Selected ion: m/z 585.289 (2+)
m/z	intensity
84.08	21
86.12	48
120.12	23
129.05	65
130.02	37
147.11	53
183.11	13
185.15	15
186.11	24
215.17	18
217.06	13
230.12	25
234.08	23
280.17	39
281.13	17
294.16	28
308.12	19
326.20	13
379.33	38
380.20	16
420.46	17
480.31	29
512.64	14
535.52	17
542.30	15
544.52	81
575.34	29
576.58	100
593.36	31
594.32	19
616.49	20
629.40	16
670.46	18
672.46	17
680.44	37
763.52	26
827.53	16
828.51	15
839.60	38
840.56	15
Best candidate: QTLM[+15.9949]SLWM[+15.9949]K, secure, 99%
Formula: C51H84N12O15S2 | Share of listed intensity explained: 44% | Backbone bonds with an ion: 7 of 8 | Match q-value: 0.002 | Protein match: ATPTG10-like domain-containing protein (TGME49_214930, A0A125YMA8) | Position in protein: 95-103 | Organism: Toxoplasma gondii
Fragment annotation: imm L/I at 86.12 | y1-H2O+ at 129.05 | y1+ at 147.11 | b2+ at 230.12 | y2+ at 294.16 | b3-NH3+ at 326.20 | y3+ at 480.31 | y4-H2O+ at 575.34 | parent-H2O++ at 576.58 | y4+ at 593.36 | b6-H2O+ at 672.46 | y5+ at 680.44 | y6+ at 827.53

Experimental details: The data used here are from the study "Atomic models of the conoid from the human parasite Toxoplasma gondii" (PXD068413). This sample is of Toxoplasma gondii origin. Digestion: trypsin. The spectra were recorded on Orbitrap Eclipse. MS2 resolution: low (0.5 m/z tolerance).